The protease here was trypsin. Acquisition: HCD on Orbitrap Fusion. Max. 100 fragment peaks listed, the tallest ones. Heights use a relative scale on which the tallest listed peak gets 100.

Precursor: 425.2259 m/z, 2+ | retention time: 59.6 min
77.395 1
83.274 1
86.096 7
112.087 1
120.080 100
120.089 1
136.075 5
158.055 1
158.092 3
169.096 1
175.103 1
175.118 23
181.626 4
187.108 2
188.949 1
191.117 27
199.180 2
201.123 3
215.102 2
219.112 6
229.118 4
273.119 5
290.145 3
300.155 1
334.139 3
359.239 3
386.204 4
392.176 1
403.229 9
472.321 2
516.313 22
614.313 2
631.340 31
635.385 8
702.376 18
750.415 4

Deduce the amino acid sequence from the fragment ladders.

The precursor, m/z 425.2259 with charge state 2+, has neutral mass 848.437 Da.

From a start of water plus a proton (19.018), the y ions read from the C-terminal end:
y1 175.118: +156.100 = R
y2 290.145: +115.027 = D
y3 403.229: +113.084 = L/I
y4 516.313: +113.084 = L/I
y5 631.340: +115.027 = D
y6 702.376: +71.036 = A
Intact peptide (MH+) less the final y ion: 147.07 = F

The b ladder begins at 1.007 (a proton) and is read from the N-terminus:
b2 219.112: +218.105 = a gap (could be A + F, in either order)
b3 334.139: +115.027 = D

Peptide: FADLLDR | calculated mass: 848.439 Da. Telling L from I takes more than these masses.

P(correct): 95%
Annotated peaks: 175.118: y1, 290.145: y2, 403.229: y3, 516.313: y4, 631.340: y5, 702.376: y6, 219.112: b2, 334.139: b3, 158.092: y1-NH3, 273.119: y2-NH3, 386.204: y3-NH3, 614.313: y5-NH3, 191.117: a2, 201.123: int. DL-CO, 229.118: int. DL, 300.155: int. ADL, 86.096: imm L/I, 112.087: imm R-NH3, 120.080: imm F